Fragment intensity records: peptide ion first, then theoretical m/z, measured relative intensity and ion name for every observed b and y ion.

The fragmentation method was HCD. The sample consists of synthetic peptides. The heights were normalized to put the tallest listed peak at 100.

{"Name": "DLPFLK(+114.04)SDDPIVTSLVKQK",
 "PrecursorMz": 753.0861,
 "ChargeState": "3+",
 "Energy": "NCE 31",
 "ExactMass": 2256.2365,
 "m_z": [803.499, 1015.070, 902.567, 836.467, 556.856, 715.398, 893.009, 702.451, 229.118, 966.544, 403.266, 502.335, 1112.704, 326.171, 451.787, 402.253, 473.239, 615.419, 275.171, 147.113, 586.324, 828.461, 351.729, 621.804, 671.882, 1030.520, 1145.547, 1429.790],
 "RelativeIntensity": [100, 89, 80, 57, 49, 43, 43, 40, 26, 26, 23, 20, 20, 17, 17, 14, 14, 14, 11, 9, 9, 9, 6, 6, 6, 6, 6, 6],
 "annotation": ["y7", "y17(2+)", "y8", "y14(2+)", "y10(2+)", "y13(2+)", "y15(2+)", "y6", "b2", "y16(2+)", "y3", "y4", "y10", "b3", "y8(2+)", "y7(2+)", "b4", "y5", "y2", "y1", "b5", "b6", "y6(2+)", "b10(2+)", "y12(2+)", "b8", "b9", "y13"]}

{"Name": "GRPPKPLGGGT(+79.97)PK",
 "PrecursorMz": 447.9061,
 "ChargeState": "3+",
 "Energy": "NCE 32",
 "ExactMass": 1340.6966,
 "m_z": [536.330, 244.166, 596.244, 214.130, 311.183, 147.113, 317.195, 709.328, 403.694, 806.381, 402.248, 373.737, 268.669, 459.269, 539.223],
 "RelativeIntensity": [100, 93, 68, 43, 42, 33, 33, 26, 24, 21, 17, 16, 7, 7, 7],
 "annotation": ["b5", "y2", "y6", "b2", "b3", "y1", "b6(2+)", "y7", "y8(2+)", "y8", "b8(2+)", "b7(2+)", "b5(2+)", "b10(2+)", "y5"]}

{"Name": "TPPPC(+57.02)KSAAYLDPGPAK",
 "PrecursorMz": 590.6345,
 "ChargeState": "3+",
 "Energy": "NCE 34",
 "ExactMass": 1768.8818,
 "m_z": [469.277, 786.398, 199.108, 315.203, 372.224, 584.304, 147.113, 697.388, 737.872, 860.451, 910.445, 931.488, 1089.557, 218.150, 296.160, 1002.525, 235.142, 651.313, 1217.652],
 "RelativeIntensity": [100, 18, 14, 13, 9, 7, 6, 5, 5, 5, 3, 3, 3, 2, 2, 2, 1, 1, 1],
 "annotation": ["y5", "y15(2+)", "b2", "y3", "y4", "y6", "y1", "y7", "y14(2+)", "y8", "b9", "y9", "y11", "y2", "b3", "y10", "y5(2+)", "b12(2+)", "y12"]}

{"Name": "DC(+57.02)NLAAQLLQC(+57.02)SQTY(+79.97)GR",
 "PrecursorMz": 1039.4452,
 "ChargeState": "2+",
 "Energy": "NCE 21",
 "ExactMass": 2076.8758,
 "m_z": [1192.482, 951.339, 886.409, 999.493, 1305.566, 574.229, 232.140, 791.308, 503.192, 645.266, 1079.398, 1127.551, 1504.661, 576.218, 773.325, 475.170, 1433.624, 1287.582, 390.108, 1575.698, 901.916, 276.065, 704.276, 844.895, 752.834, 1502.673, 175.119],
 "RelativeIntensity": [100, 92, 85, 83, 71, 70, 69, 61, 60, 59, 57, 50, 50, 42, 41, 33, 31, 29, 28, 26, 17, 9, 8, 8, 6, 6, 5],
 "annotation": ["y9", "y7", "b8", "b9", "y10", "b5", "y2", "y6", "b4", "b6", "y8", "b10", "y12", "y4", "b7", "y3", "y11", "b11", "b3", "y13", "y15(2+)", "b2", "y5", "y14(2+)", "y12(2+)", "b13", "y1"]}

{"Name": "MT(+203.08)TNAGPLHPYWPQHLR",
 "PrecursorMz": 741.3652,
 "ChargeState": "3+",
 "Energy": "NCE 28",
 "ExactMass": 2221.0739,
 "m_z": [1096.569, 893.960, 650.373, 750.897, 843.437, 786.415, 1233.628, 836.453, 722.386, 175.119, 1500.786, 548.788, 617.317],
 "RelativeIntensity": [100, 42, 41, 33, 26, 18, 18, 16, 15, 13, 7, 5, 5],
 "annotation": ["y8", "y15(2+)", "y5", "y12(2+)", "y14(2+)", "y13(2+)", "y9", "y6", "y11(2+)", "y1", "y12", "y8(2+)", "y9(2+)"]}

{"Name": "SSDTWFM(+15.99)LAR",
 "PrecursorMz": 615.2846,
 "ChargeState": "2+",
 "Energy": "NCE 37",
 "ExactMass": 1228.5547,
 "m_z": [653.344, 175.119, 175.071, 506.276, 839.423, 359.240, 246.156, 290.098, 391.146, 940.471, 1055.498, 327.176, 420.215],
 "RelativeIntensity": [100, 44, 41, 41, 37, 31, 28, 24, 22, 17, 9, 2, 2],
 "annotation": ["y5", "y1", "b2", "y4", "y6", "y3", "y2", "b3", "b4", "y7", "y8", "y5(2+)", "y6(2+)"]}

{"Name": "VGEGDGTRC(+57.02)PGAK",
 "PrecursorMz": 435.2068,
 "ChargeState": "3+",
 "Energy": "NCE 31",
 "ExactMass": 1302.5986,
 "m_z": [602.772, 509.740, 423.716, 574.262, 147.113, 157.097, 372.224, 1018.473, 218.150, 846.425, 481.230, 532.255, 688.356, 789.404],
 "RelativeIntensity": [100, 25, 22, 19, 11, 8, 6, 6, 4, 4, 3, 2, 2, 1],
 "annotation": ["y12(2+)", "y10(2+)", "y8(2+)", "y11(2+)", "y1", "b2", "y4", "y10", "y2", "y8", "y9(2+)", "y5", "y6", "y7"]}

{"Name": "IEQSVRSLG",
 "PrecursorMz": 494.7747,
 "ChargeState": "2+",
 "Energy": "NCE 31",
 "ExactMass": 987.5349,
 "m_z": [746.416, 618.357, 243.134, 875.458, 432.257, 531.325, 400.717, 800.426, 371.193, 373.711, 189.123, 438.233, 713.394, 276.155, 357.201],
 "RelativeIntensity": [100, 48, 46, 39, 11, 10, 6, 6, 5, 5, 2, 2, 2, 1, 1],
 "annotation": ["y7", "y6", "b2", "y8", "y4", "y5", "b7(2+)", "b7", "b3", "y7(2+)", "y2", "y8(2+)", "b6", "y3", "b6(2+)"]}

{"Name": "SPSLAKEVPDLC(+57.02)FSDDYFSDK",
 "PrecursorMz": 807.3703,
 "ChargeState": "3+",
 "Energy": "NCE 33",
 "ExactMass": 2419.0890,
 "m_z": [976.389, 812.451, 1123.458, 349.172, 496.240, 185.092, 659.304, 774.330, 889.357, 1024.531, 713.383, 1283.489, 147.113, 1137.615, 262.140, 456.245, 385.208, 272.124, 512.769, 584.340, 569.311, 649.326, 1297.646, 1511.599, 1608.652],
 "RelativeIntensity": [100, 87, 76, 67, 59, 48, 46, 37, 35, 35, 33, 33, 30, 28, 24, 22, 17, 15, 15, 15, 9, 7, 7, 7, 7],
 "annotation": ["y8", "b8", "y9", "y3", "y4", "b2", "y5", "y6", "y7", "b10", "b7", "y10", "y1", "b11", "y2", "b5", "b4", "b3", "b10(2+)", "b6", "b11(2+)", "b12(2+)", "b12", "y12", "y13"]}

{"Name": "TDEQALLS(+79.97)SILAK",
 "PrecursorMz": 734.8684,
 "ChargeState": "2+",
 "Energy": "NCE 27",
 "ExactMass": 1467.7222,
 "m_z": [811.432, 995.554, 924.517, 545.220, 698.348, 217.082, 658.304, 218.150, 346.124, 147.113, 474.183, 771.388, 331.234, 444.318],
 "RelativeIntensity": [100, 72, 64, 57, 51, 43, 41, 26, 26, 25, 25, 21, 19, 9],
 "annotation": ["y7", "y9", "y8", "b5", "y6", "b2", "b6", "y2", "b3", "y1", "b4", "b7", "y3", "y4"]}